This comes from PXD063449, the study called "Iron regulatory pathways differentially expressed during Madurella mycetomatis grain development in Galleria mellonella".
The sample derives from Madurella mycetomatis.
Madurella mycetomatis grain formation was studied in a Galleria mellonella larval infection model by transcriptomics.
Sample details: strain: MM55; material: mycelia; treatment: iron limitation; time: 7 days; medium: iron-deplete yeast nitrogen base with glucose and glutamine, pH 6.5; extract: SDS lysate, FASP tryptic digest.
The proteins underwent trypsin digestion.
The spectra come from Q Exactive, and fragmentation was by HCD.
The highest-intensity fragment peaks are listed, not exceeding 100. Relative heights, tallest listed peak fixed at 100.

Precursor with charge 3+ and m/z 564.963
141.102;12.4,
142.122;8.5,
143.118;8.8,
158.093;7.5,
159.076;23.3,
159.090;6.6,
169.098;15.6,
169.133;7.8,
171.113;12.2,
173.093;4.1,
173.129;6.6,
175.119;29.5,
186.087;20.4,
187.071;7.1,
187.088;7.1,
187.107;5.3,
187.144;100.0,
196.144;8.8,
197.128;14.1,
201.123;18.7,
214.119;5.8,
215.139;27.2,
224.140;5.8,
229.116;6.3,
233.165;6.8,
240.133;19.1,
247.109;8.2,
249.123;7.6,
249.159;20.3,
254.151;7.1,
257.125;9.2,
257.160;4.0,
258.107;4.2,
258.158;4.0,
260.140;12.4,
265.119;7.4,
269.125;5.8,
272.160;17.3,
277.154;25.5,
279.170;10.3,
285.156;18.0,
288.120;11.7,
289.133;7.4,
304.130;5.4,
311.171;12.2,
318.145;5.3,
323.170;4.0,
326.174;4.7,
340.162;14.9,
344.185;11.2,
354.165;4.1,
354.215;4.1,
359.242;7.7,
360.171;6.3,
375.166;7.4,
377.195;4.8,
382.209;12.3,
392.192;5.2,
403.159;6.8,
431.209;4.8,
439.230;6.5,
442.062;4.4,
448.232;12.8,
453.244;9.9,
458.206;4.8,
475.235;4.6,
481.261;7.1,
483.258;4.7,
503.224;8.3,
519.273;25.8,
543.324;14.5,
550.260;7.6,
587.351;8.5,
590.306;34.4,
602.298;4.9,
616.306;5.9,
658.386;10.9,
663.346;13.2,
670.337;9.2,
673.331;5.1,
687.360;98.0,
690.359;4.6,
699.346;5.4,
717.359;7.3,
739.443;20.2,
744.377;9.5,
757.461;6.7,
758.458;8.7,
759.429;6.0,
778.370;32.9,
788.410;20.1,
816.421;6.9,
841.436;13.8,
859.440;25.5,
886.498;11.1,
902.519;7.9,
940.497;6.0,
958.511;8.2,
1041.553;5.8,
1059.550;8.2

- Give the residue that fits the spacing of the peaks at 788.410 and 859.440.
  Observed 71.030, residue mass 71.037, matched to alanine (A).

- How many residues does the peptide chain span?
  18 residues.

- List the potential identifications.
  TIAGGAYTVATPAAAAMR - 99%

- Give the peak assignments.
  y1 at 175.12; y3 at 377.20; y4 at 448.23; y5 at 519.27; y5²⁺ at 260.14; y6 at 590.31; y7 at 687.36; y7²⁺ at 344.19; y8 at 788.41; y9 at 859.44; y10 at 958.51; y11 at 1059.55; b2 at 215.14; y1-NH3 at 158.09; y2-NH3 at 289.13; y3-NH3 at 360.17; y4-NH3 at 431.21; y7-NH3 at 670.34; y9-H2O at 841.44; y10-H2O at 940.50; y11-H2O at 1041.55; b2-H2O at 197.13; b5-H2O at 382.21; b6-H2O at 453.24; b7-H2O at 616.31; b8-H2O at 717.36; b9-H2O at 816.42; a2 at 187.14; PA-CO internal at 141.10; VA-CO internal at 143.12; PA internal at 169.10; VA internal at 171.11; AT internal at 173.09; TV-CO internal at 173.13; AGG internal at 186.09; TV internal at 201.12; AAA internal at 214.12; PAA internal at 240.13; YT-H2O internal at 247.11; TVA-H2O internal at 254.15; AGGA internal at 257.13; YT internal at 265.12; TVA internal at 272.16; AAAA internal at 285.16; PAAA internal at 311.17

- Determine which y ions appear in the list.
  y1, y3, y4, y5, y6, y7, y8, y9, y10 and y11.

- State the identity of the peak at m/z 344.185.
  The ion y7²⁺ gives the peak at m/z 344.185; it corresponds to the last 7 residues (PAAAAMR), charge 2+.